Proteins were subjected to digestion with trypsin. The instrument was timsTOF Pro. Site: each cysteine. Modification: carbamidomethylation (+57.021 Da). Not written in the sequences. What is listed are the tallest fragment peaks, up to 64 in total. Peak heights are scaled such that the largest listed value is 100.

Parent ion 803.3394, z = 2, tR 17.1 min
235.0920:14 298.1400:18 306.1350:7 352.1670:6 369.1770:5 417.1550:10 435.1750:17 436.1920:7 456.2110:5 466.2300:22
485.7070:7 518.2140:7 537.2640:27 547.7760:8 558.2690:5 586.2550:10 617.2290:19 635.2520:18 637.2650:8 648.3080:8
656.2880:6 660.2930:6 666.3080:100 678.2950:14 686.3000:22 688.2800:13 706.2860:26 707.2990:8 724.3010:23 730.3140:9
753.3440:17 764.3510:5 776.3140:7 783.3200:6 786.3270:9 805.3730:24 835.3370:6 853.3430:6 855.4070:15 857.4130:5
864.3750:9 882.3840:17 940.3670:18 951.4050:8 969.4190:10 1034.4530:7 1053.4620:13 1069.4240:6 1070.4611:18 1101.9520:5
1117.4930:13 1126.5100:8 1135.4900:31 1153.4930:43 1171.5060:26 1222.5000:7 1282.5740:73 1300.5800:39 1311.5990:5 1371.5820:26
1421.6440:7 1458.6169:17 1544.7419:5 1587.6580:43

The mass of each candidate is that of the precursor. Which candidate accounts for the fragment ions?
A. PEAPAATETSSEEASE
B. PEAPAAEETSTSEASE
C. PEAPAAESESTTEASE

C: PEAPAAESESTTEASE.

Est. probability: 99%
Fragment annotation:
y2	235.09
y3	306.14
y4	435.18
y6	637.27
y7	724.30
y8	853.34
y9	940.37
y10	1069.42
b3	298.14
b5	466.23
b6	537.26
b7	666.31
b8	753.34
b9	882.38
b10	969.42
b11	1070.46
b12	1171.51
b14	1371.58
b15	1458.62
y4-H2O	417.16
y5-H2O	518.21
y7-H2O	706.29
y8-H2O	835.34
b7-H2O	648.31
b9-H2O	864.38
b10-H2O	951.41
b12-H2O	1153.49
int(EAPA)	369.18
int(PAAES)	456.21